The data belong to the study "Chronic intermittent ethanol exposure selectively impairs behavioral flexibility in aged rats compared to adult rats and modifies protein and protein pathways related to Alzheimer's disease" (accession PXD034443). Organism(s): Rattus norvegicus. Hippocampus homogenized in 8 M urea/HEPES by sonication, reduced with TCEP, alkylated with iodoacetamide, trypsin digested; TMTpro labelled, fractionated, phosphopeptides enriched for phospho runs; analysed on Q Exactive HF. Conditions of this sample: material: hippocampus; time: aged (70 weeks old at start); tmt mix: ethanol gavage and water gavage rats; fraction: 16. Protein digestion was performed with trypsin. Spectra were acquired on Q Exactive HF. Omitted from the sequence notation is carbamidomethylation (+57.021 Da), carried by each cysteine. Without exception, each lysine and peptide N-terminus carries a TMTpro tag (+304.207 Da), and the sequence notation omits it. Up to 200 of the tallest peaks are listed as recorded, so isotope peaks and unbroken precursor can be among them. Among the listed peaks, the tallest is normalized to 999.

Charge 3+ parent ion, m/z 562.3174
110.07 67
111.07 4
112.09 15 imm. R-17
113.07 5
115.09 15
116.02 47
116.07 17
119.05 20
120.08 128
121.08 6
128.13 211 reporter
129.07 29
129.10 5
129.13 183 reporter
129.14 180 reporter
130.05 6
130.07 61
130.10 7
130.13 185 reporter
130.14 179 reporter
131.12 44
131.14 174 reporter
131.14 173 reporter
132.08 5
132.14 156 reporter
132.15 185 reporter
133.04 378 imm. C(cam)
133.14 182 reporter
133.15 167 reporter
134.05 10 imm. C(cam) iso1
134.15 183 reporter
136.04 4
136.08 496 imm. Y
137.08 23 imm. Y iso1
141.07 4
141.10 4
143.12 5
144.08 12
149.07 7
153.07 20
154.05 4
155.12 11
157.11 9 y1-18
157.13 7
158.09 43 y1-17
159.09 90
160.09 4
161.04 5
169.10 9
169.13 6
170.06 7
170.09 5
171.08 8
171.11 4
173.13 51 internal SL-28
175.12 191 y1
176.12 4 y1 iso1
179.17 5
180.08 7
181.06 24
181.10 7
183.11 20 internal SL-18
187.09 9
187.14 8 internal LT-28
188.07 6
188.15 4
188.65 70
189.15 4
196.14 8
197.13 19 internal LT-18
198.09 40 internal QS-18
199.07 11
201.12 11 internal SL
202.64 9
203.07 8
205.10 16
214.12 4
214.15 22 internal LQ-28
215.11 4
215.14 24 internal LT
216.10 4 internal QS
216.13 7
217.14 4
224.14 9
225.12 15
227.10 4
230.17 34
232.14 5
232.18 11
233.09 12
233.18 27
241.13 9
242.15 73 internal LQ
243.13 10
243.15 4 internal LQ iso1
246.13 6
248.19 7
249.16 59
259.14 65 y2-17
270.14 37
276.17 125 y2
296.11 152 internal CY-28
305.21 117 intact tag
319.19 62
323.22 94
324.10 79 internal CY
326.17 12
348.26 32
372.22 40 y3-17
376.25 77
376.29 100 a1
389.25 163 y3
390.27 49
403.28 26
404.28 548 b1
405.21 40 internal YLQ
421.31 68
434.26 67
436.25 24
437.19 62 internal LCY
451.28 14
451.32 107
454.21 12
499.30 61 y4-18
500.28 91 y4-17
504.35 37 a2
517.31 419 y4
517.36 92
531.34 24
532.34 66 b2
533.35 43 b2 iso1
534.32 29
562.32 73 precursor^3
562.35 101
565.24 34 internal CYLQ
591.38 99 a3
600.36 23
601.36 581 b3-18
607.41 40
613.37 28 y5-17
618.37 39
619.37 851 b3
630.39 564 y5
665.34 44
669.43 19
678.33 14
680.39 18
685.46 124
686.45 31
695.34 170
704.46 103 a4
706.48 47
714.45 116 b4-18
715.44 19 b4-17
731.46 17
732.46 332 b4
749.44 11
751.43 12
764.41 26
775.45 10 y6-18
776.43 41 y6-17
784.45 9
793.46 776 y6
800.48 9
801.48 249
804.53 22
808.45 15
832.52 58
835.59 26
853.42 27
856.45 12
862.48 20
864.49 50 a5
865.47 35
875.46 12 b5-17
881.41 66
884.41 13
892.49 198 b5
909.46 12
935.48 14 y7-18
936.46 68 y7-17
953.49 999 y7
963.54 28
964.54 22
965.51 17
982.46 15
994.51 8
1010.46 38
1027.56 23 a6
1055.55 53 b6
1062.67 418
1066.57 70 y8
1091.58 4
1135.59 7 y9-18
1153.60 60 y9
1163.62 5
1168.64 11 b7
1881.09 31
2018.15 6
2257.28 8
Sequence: VQSLCYLQLTR, very strong, 99%
Modifications: only the fixed ones; Calculated mass: 1683.9303 Da; Mass error: +0.1 ppm; Backbone bonds with an ion: 10 of 10; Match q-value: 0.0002; From protein: WD repeat and FYVE domain-containing protein 1 (Wdfy1, A0A0G2K3L8); Protein positions: 245-255; Taxon: Rattus norvegicus; Neutral mass: 1683.930 Da; Residues whose order the peaks leave open: none